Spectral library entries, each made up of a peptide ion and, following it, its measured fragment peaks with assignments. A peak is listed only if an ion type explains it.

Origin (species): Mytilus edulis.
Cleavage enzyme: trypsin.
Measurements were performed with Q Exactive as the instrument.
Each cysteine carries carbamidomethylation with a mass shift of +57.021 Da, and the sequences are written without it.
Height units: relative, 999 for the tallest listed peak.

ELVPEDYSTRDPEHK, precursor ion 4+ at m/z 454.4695
129.102 ... 514 (y_1-18)
130.086 ... 261 (y_1-17)
136.075 ... 999 (Imm-Y)
147.112 ... 325 (y_1)
215.138 ... 800 (a_2)
225.122 ... 144 (b_2-18)
243.133 ... 542 (b_2)
266.160 ... 367 (y_2-18)
284.171 ... 441 (y_2)
342.128 ... 777 (PED internal)
364.160 ... 154 (PEH internal)
460.215 ... 356 (STRD internal)
485.240 ... 345 (y_8^2)
491.891 ... 243 (y_12^3)
510.265 ... 769 (y_4)
566.776 ... 211 (y_9^2)
665.318 ... 186 (b_6-18)
688.805 ... 223 (y_11^2)
Posterior probability: 99%

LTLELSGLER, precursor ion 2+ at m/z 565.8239
84.045 ... 94 (Imm-E-18)
86.097 ... 999 (Imm-L/I)
102.055 ... 78 (Imm-E)
158.092 ... 31 (y_1-17)
175.119 ... 176 (y_1)
183.112 ... 19 (LS-18 internal)
187.144 ... 383 (a_2)
197.128 ... 175 (b_2-18)
201.123 ... 44 (LS internal)
215.139 ... 279 (b_2)
225.123 ... 16 (LE-18 internal)
243.133 ... 154 (LE internal)
258.145 ... 32 (LSG internal)
287.136 ... 18 (y_2-17)
310.212 ... 107 (b_3-18)
326.171 ... 19 (TLE-18 internal)
344.181 ... 48 (TLE internal)
474.267 ... 112 (y_4)
561.298 ... 338 (y_5)
656.365 ... 17 (y_6-18)
674.381 ... 451 (y_6)
785.417 ... 64 (y_7-18)
803.424 ... 447 (y_7)
916.507 ... 435 (y_8)
1017.554 ... 113 (y_9)
Posterior probability: 99%